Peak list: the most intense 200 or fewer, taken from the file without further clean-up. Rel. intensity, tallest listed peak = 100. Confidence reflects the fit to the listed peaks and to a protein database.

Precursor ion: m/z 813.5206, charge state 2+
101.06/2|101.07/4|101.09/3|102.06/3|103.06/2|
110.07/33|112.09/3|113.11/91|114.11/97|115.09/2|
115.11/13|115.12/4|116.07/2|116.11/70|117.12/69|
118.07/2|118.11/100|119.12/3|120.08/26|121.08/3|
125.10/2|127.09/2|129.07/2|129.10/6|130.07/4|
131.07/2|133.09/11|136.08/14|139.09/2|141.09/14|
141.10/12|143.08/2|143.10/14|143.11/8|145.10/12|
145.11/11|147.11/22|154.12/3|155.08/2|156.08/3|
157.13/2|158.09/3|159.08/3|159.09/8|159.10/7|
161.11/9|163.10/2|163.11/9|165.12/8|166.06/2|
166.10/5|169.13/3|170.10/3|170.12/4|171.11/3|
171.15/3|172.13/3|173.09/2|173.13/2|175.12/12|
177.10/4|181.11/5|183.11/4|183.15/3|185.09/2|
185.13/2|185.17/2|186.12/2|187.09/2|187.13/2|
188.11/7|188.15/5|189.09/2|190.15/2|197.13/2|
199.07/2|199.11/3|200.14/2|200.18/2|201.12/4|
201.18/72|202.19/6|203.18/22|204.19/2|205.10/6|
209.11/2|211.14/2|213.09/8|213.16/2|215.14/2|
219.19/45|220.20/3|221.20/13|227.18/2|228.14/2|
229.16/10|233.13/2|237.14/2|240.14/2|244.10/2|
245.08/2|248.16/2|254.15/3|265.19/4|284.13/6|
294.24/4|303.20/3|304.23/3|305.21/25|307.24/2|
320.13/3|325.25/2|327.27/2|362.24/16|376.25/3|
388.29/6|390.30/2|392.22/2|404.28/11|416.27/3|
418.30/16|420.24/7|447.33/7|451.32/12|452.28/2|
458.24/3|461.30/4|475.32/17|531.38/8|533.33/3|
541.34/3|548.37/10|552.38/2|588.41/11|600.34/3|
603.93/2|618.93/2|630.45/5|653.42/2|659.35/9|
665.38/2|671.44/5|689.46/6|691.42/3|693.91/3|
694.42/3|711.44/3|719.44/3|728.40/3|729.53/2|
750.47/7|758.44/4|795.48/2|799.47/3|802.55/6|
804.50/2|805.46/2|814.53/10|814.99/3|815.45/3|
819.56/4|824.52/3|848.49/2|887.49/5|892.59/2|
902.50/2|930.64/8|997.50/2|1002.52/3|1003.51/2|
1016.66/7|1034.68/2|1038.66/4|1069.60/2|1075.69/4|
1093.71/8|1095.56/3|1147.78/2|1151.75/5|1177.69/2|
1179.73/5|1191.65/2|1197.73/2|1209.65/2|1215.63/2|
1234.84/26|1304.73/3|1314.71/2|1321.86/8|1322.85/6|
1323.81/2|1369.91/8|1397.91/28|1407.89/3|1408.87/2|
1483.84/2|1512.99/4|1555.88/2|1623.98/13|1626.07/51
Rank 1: (itraq8)-GILTLK(itraq8)YPI
How sure: 99%
Alternative assignments: none in contention
PTMs: an iTRAQ 8-plex tag on the N-terminus and an iTRAQ 8-plex tag on K6; Theoretical neutral mass: 1625.0377 Da; Precursor mass error: -6.8 ppm; Explained intensity: 41%; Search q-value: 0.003; Measured neutral mass: 1625.027 Da; Peptide ends: one end was not made by the enzyme; Order taken from the database: P8-I9
Peak identities: 113.11: reporter ion; 114.11: reporter ion; 115.11: reporter ion; 115.12: reporter ion; 116.11: reporter ion; 117.12: reporter ion; 118.11: reporter ion; 119.12: reporter ion; 136.08: imm Y; 211.14: y2-H2O; 229.16: y2; 305.21: intact tag; 362.24: b1; 392.22: y3; 447.33: a2; 475.32: b2; 588.41: b3; 671.44: b4-H2O; 689.46: b4; 802.55: b5; 824.52: y4; 1038.66: y6; 1151.75: y7; 1234.84: b6; 1369.91: a7; 1397.91: b7

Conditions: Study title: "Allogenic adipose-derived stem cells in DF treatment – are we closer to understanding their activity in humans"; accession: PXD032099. Organism: Homo sapiens. The sample: material: wound scraping; clinical group: neuropathic diabetic foot ulcer. The protease used was trypsin. The spectra were recorded on Q Exactive. Where isotope peaks gave a fragment's charge, it was converted to its singly charged m/z.